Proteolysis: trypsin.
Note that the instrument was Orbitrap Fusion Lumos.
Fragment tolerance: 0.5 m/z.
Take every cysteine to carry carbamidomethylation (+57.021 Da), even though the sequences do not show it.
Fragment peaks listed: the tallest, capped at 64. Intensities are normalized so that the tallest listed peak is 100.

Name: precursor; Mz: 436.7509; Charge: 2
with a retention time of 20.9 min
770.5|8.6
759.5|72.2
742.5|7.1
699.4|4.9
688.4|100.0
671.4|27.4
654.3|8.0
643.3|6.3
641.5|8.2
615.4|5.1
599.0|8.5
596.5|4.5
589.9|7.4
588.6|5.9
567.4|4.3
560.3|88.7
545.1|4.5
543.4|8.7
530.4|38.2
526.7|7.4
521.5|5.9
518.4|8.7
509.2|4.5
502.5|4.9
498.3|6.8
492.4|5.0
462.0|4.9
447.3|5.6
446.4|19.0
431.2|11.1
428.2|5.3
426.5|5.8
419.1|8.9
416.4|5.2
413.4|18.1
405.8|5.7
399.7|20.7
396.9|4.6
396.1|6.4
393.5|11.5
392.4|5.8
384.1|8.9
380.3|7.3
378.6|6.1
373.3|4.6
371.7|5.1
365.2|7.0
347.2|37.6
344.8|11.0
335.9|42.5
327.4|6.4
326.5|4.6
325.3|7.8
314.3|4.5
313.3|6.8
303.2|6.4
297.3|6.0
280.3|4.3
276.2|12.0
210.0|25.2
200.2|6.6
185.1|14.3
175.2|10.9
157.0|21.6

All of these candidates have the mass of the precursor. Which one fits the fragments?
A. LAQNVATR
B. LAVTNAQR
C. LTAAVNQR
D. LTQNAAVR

Option A. Tally of matched b and y ions: 13 for A, 7 for B, 4 for C and 7 for D.

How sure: 99%
Matched peaks: y1 at 175.2, b2 at 185.1, y2 at 276.2, b3 at 313.3, y6-H2O++ at 335.9, y6++ at 344.8, y3 at 347.2, y4 at 446.4, y4 13C at 447.3, y5-NH3 at 543.4, y5 at 560.3, y6-NH3 at 671.4, y6 at 688.4, y7 at 759.5